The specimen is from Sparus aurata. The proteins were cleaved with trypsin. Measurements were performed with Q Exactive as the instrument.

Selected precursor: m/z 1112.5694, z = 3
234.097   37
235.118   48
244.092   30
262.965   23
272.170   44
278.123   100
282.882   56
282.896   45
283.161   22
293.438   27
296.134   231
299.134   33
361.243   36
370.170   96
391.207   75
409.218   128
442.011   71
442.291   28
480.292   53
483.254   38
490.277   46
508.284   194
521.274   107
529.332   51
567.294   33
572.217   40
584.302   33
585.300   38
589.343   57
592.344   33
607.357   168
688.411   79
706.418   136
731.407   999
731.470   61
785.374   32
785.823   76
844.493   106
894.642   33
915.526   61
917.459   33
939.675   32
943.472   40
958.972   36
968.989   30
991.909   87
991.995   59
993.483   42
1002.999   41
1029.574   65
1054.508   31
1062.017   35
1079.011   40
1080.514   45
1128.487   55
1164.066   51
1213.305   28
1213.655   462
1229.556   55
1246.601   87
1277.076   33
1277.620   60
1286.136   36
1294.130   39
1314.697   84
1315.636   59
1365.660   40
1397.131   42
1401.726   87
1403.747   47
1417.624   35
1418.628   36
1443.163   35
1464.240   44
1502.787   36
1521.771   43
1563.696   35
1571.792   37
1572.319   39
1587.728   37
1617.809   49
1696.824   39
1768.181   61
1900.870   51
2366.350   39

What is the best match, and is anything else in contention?
GHTLVVVPHLTESYGQDTSTPSNAIPLC[Carbamidomethyl]TLK
Certainty: 0.99
Close rivals: nothing close

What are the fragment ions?
int PH at 235.12, int QD at 244.09, b3-H2O at 278.12, b3 at 296.13, int PSN at 299.13, y3 at 361.24, int PSNA at 370.17, b4-H2O at 391.21, b4 at 409.22, a5 at 480.29, int PSNAI at 483.25, b5-H2O at 490.28, b5 at 508.28, y4 at 521.27, int PLC[Carbamidomethyl]TL at 585.30, b6-H2O at 589.34, b6 at 607.36, b7-H2O at 688.41, b7 at 706.42, y6 at 731.41, y7 at 844.49, y8 at 915.53, b17 2+ at 917.46, b18-H2O 2+ at 958.97, y9 at 1029.57, b20 2+ at 1062.02, y11 at 1213.66, b24 2+ at 1246.60, b25-H2O 2+ at 1294.13, y12 at 1314.70, y24 2+ at 1315.64, y13 at 1401.73, y27 2+ at 1464.24, y14 at 1502.79, y15 at 1617.81

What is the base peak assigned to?
The peak at m/z 731.407 belongs to y6, i.e. the last 6 residues (PLCTLK), charge 1+.

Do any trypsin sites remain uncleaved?
None were missed.